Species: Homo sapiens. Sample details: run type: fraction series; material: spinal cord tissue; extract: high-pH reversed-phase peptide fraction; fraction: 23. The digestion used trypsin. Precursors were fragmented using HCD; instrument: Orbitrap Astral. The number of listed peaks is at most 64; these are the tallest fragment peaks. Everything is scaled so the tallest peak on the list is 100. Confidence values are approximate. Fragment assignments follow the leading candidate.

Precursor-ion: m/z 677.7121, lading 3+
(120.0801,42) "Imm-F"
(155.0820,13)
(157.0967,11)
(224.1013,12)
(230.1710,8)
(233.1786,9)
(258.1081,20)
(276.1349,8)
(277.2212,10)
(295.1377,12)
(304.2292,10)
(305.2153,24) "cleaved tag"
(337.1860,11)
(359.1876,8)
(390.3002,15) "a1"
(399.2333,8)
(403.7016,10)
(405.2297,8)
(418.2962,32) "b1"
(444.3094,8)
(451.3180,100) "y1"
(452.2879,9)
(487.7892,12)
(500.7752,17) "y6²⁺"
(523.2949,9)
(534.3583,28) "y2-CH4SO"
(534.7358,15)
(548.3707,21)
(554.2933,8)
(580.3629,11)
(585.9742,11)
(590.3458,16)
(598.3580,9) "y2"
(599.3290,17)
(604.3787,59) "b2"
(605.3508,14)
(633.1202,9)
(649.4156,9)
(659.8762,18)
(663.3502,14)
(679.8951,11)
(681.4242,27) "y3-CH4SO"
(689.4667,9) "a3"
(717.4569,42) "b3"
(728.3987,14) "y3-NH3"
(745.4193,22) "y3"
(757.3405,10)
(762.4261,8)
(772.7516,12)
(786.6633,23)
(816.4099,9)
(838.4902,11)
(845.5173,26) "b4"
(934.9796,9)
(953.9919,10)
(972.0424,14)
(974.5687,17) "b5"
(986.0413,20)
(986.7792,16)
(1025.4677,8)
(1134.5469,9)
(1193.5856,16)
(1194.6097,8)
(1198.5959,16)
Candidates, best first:
#1 [TMTpro]-LWIQEGPSAFM[Oxidation]K[TMTpro] - confident
PTMs: a TMTpro tag on the N-terminus, oxidation on M11 and a TMTpro tag on K12; Monoisotopic mass: 2030.1156 Da; Intensity explained: 46%; Cleavages seen: 9 of 11; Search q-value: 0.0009; Protein match: Mitochondrial glutamate carrier 2 (SLC25A18, Q9H1K4); Location: 271-282; Protein's organism: Homo sapiens; Measured neutral mass: 2030.114 Da